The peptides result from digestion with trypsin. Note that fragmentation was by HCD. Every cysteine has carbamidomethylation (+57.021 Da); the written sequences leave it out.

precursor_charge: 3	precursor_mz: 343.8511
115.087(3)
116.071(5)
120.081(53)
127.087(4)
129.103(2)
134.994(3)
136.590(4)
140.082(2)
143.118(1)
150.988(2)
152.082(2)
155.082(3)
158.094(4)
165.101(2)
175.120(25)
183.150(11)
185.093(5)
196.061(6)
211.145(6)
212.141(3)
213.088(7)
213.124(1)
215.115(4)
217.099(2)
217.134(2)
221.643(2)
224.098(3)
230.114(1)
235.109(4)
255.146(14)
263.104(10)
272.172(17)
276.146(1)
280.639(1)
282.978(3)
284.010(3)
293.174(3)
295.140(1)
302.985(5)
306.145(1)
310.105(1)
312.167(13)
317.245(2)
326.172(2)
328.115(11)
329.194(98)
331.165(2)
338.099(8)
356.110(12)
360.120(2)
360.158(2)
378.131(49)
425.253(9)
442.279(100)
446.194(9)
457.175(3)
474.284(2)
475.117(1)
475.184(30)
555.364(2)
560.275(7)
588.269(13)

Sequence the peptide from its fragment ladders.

A precursor at m/z 343.8511 with charge 3+ means a neutral mass of 1028.531 Da.

y ladder, read from the C-terminal end, beginning with water plus a proton (19.018):
y1 175.120: +156.102 = R
y2 272.172: +97.052 = P
y3 329.194: +57.022 = G
y4 442.279: +113.085 = L/I
y5 555.364: +113.085 = L/I
The last y ion falls 474.17 short of MH+, which corresponds to residues left unassigned

b series, N-terminal end first, starting from the mass of a proton (1.007):
b2 263.104: +262.097 = a gap (could be D + F, or M + M, in either order)
b3 378.131: +115.027 = D
b4 475.184: +97.053 = P
b5 588.269: +113.085 = L/I

Combined: <gap 262.097>DPLLGPR. These steps give only the mass of each gap. Mass does not tell L from I, so L stands for either.

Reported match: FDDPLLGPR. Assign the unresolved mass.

- FD: calculated 262.095, observed 262.097
Total: 1028.529 Da calculated, 1028.531 Da from the precursor.

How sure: confident
Annotated peaks: [(442.28, "y4"), (329.19, "y3"), (120.08, "imm. F"), (378.13, "b3"), (475.18, "b4"), (175.12, "y1"), (272.17, "y2"), (255.15, "y2-NH3"), (588.27, "b5"), (312.17, "y3-NH3"), (183.15, "internal PL-CO"), (328.12, "internal DDP"), (263.10, "b2"), (425.25, "y4-NH3"), (560.28, "a5"), (213.09, "internal DP"), (211.15, "internal PL"), (185.09, "internal DP-CO"), (136.59, "y2^2"), (235.11, "a2"), (158.09, "y1-NH3"), (127.09, "internal GP-CO"), (155.08, "internal GP"), (457.18, "b4-H2O"), (221.64, "y4^2"), (555.36, "y5"), (360.12, "b3-H2O"), (165.10, "y3^2"), (326.17, "internal DPL")]